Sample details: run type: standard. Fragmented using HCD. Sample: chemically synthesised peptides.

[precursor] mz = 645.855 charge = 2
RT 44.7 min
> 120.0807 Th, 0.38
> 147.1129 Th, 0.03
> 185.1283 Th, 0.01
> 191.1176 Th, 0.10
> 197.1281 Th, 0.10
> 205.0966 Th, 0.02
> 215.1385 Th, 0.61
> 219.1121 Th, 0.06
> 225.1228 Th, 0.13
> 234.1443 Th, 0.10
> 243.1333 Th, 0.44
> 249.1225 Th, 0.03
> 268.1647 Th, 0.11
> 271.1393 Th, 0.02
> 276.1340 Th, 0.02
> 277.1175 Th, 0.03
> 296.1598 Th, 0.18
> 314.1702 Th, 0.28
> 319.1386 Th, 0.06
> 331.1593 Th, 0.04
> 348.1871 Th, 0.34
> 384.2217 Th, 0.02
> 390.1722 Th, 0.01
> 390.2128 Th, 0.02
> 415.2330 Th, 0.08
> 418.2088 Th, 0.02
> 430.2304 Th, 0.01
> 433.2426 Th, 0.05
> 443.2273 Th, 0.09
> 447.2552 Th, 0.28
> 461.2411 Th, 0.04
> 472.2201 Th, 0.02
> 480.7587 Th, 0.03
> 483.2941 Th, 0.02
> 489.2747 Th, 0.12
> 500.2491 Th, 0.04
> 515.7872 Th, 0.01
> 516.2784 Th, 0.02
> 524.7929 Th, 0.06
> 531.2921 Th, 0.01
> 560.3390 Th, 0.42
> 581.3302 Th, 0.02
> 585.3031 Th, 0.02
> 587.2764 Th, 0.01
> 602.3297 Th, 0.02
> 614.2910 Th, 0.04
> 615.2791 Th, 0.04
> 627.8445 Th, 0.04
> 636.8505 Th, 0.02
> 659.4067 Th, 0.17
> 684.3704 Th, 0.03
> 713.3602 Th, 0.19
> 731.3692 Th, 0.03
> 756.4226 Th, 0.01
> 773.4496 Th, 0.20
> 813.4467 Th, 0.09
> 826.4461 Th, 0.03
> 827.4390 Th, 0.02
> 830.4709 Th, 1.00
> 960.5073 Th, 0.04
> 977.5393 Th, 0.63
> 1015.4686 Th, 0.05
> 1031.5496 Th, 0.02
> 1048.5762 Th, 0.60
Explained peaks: 147.1129 y1, 234.1443 y2, 348.1871 y3, 447.2552 y4, 560.3390 y5, 659.4067 y6, 773.4496 y7, 830.4709 y8, 977.5393 y9, 489.2747 y9(2+), 1048.5762 y10, 524.7929 y10(2+), 581.3302 y11(2+), 243.1333 b2, 314.1702 b3, 461.2411 b4, 731.3692 b7, 331.1593 y3-NH3, 430.2304 y4-NH3, 756.4226 y7-NH3, 813.4467 y8-NH3, 960.5073 y9-NH3, 480.7587 y9-NH3(2+), 1031.5496 y10-NH3, 515.7872 y10-H2O(2+), 516.2784 y10-NH3(2+), 225.1228 b2-H2O, 296.1598 b3-H2O, 443.2273 b4-H2O, 500.2491 b5-H2O, 614.2910 b6-H2O, 615.2791 b6-NH3, 713.3602 b7-H2O, 826.4461 b8-H2O, 215.1385 a2, 433.2426 a4, 636.8505 parent-H2O(2+), 185.1283 internal LA, 191.1176 internal AF-CO, 205.0966 internal FG, 219.1121 internal AF, 271.1393 internal GNV, 276.1340 internal AFG, 319.1386 internal FGN, 384.2217 internal GNVL, 418.2088 internal FGNV, 120.0807 imm(F)
Proposed sequence: ELAFGNVLVNSK (99%)
Monoisotopic mass: 1289.6980 Da | Backbone bonds with an ion: 11 of 11 | Observed mass: 1289.695 Da | Order not shown by the fragments: none